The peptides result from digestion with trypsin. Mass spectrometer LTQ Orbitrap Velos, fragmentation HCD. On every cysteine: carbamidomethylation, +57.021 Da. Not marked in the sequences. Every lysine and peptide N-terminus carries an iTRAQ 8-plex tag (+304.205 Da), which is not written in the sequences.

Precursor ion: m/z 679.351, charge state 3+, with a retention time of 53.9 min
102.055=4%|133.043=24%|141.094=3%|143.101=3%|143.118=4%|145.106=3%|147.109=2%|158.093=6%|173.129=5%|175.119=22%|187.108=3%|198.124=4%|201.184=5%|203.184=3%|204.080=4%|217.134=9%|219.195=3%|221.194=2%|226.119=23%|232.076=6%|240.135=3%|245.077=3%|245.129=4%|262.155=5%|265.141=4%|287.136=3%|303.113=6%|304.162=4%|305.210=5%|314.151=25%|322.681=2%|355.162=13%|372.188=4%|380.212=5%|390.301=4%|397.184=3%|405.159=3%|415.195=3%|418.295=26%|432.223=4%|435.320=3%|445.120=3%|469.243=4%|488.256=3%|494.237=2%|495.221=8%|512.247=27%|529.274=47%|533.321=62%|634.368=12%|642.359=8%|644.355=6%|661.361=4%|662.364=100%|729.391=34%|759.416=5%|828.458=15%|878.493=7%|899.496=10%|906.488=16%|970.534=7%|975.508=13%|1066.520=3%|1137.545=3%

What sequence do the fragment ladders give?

A precursor at m/z 679.351 with charge 3+ means a neutral mass of 2035.031 Da.

y-ion ladder, read starting at the C-terminus, from H2O plus a proton (19.018):
y1 175.119: +156.101 = R
y2 304.162: +129.043 = E
y3 432.223: +128.061 = Q
y4 529.274: +97.051 = P
y5 642.359: +113.085 = L/I
y6 729.391: +87.032 = S
y7 828.458: +99.067 = V
y8 899.496: +71.038 = A
y9 970.534: +71.038 = A
What is left from the last y ion to MH+: 1065.50 = an unread stretch

b ladder, starting at 1.007 for a proton, read from the N-terminus:
b1 418.295: +417.288 = L/I with the terminal +304.21
b2 533.321: +115.026 = D
b3 662.364: +129.043 = E
b4 759.416: +97.052 = P
b5 906.488: +147.072 = F
b6 1066.520: +160.032 = C(+57.02)

The match is the peptide LDEPFCAAVSIPQER. Its calculated mass is 2035.035 Da. The mass differences alone cannot distinguish L from I.

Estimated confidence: near certain, 99%
Fragment ions: imm E 102.055 | imm C(cam) 133.043 | y1-NH3 158.093 | y1 175.119 | internal VS 187.108 | internal PQ-CO 198.124 | internal CA-CO 204.080 | internal PF-CO 217.134 | internal PQ 226.119 | internal CA 232.076 | internal DE 245.077 | internal PF 245.129 | y4 2+ 265.141 | y2-NH3 287.136 | internal CAA 303.113 | y2 304.162 | intact tag 305.210 | internal PQE 355.162 | a1 390.301 | internal PFC 405.159 | y3-NH3 415.195 | b1 418.295 | y3 432.223 | y4-NH3 512.247 | y4 529.274 | b2 533.321 | a3 634.368 | y5 642.359 | b3-H2O 644.355 | b3 662.364 | y6 729.391 | b4 759.416 | y7 828.458 | a5 878.493 | y8 899.496 | b5 906.488 | y9 970.534 | b6 1066.520